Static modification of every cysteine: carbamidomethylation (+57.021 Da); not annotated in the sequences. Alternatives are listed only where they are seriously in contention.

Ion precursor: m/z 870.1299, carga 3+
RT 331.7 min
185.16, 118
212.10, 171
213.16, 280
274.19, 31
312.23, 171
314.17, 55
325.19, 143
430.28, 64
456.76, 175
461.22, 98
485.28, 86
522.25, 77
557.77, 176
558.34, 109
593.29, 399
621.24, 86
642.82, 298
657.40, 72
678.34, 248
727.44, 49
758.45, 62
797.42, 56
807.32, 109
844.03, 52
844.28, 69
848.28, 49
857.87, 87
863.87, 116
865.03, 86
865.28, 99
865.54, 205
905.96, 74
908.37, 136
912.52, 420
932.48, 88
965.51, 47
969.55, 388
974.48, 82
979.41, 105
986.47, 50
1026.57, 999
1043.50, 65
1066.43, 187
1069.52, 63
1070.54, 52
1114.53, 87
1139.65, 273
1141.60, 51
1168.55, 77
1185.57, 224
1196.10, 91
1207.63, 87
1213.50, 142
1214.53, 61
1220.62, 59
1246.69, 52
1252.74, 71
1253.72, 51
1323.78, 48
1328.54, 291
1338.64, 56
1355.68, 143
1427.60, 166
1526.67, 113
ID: GMGSGQLQNLGAAVAILGGPGTVQGVVR isolated at M+1 (0.90)
PTMs: none
Calculated monoisotopic mass: 2606.3963 Da
Protein: Copper chaperone for superoxide dismutase (CCS, O14618)
Species: Homo sapiens
Neutral mass: 2607.368 Da (M+1 peak)
Order taken from the database: G1-L10, P20-G21, G25-V26, V27-R28
Peak identities:
212.10 → GGP internal
274.19 → y2
325.19 → LGGP internal
430.28 → y4
456.76 → y9^2+
485.28 → y10^2+
558.34 → y5
657.40 → y6
758.45 → y7
912.52 → y9
969.55 → y10
986.47 → b10
1026.57 → y11
1043.50 → b11
1114.53 → b12
1139.65 → y12
1168.55 → b13-17
1185.57 → b13
1252.74 → y13
1323.78 → y14
1338.64 → b15-17
1355.68 → b15

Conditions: This sample is of Homo sapiens origin. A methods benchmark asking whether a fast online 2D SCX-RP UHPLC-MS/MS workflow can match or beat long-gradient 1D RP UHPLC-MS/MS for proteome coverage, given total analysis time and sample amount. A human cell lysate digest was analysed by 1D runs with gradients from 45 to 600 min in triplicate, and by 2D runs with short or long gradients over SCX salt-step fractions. The sample: material: cell lysate tryptic digest; method: 1D RP UHPLC-MS/MS, 480 min gradient. Proteins were cut into peptides with trypsin. Which fragmentation method? HCD.